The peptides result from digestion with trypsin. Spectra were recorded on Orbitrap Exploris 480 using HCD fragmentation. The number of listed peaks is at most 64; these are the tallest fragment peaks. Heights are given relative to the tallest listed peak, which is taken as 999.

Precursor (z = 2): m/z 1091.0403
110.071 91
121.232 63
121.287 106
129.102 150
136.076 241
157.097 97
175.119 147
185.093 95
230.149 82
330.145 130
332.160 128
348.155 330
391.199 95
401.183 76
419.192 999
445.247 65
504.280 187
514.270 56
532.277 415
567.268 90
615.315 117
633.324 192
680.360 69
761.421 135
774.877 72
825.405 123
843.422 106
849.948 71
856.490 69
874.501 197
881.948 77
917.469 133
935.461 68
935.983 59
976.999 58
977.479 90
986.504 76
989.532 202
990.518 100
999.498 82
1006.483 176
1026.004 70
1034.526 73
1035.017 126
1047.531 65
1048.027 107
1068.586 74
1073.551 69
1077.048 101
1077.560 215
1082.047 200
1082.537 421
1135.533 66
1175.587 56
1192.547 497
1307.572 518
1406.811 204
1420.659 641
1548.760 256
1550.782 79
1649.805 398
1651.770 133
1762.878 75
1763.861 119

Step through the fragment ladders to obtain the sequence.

A precursor at m/z 1091.0403 with charge 2+ means a neutral mass of 2180.066 Da.

Take water plus a proton (19.018) as the start and read the y series from the C-terminus:
y1 175.119: +156.101 = R
y? 567.268: +392.149 = unidentified residues
y? 680.360: +113.092 = L/I
y? 843.422: +163.062 = Y
y? 1006.483: +163.061 = Y
y? 1135.533: +129.050 = E
y? 1192.547: +57.014 = G
y? 1307.572: +115.025 = D
y? 1420.659: +113.087 = L/I
y? 1548.760: +128.101 = K
y? 1649.805: +101.045 = T
y? 1762.878: +113.073 = L/I
MH+ - last y ion: 418.20 = unidentified residues

The b series goes from the N-terminus, and its starting value is a proton (1.007):
b2 185.093: +184.086 = perhaps P + S (order unknown)
b3 348.155: +163.062 = Y
b4 419.192: +71.037 = A
b5 532.277: +113.085 = L/I
b6 633.324: +101.047 = T
b7 761.421: +128.097 = K
b8 874.501: +113.080 = L/I
b9 989.532: +115.031 = D
b11 1175.587: +186.055 = perhaps A + D, or E + G (order unknown)

Putting the steps together: <gap 184.086>YALTKLDGEYYL<gap 392.149>R. This is not a full sequence. Mass does not tell L from I, so L stands for either.

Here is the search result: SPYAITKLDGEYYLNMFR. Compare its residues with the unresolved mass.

Gap 184.086 -> SP (184.085)
Gap 392.149 -> NMF (392.152)
The peptide's calculated mass is 2180.061 Da.

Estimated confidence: 99%
Peak annotations: y_1 = 175.119, y_4 = 567.268, y_5 = 680.360, y_6 = 843.422, y_7 = 1006.483, y_8 = 1135.533, y_9 = 1192.547, y_10 = 1307.572, y_11 = 1420.659, y_12 = 1548.760, y_12++ = 774.877, y_13 = 1649.805, y_13++ = 825.405, y_14 = 1762.878, y_14++ = 881.948, y_15++ = 917.469, y_17++ = 1047.531, b_2 = 185.093, b_3 = 348.155, b_4 = 419.192, b_5 = 532.277, b_6 = 633.324, b_7 = 761.421, b_8 = 874.501, b_9 = 989.532, b_11 = 1175.587, b_3-H2O = 330.145, b_4-H2O = 401.183, b_5-H2O = 514.270, b_6-H2O = 615.315, b_8-H2O = 856.490, a_2 = 157.097, a_4 = 391.199, a_5 = 504.280, parent-H2O++ = 1082.047, parent-NH3++ = 1082.537, int TK = 230.149, int PYA = 332.160, int PYAI = 445.247, imm. Y = 136.076, y_17++ M+1 = 1048.027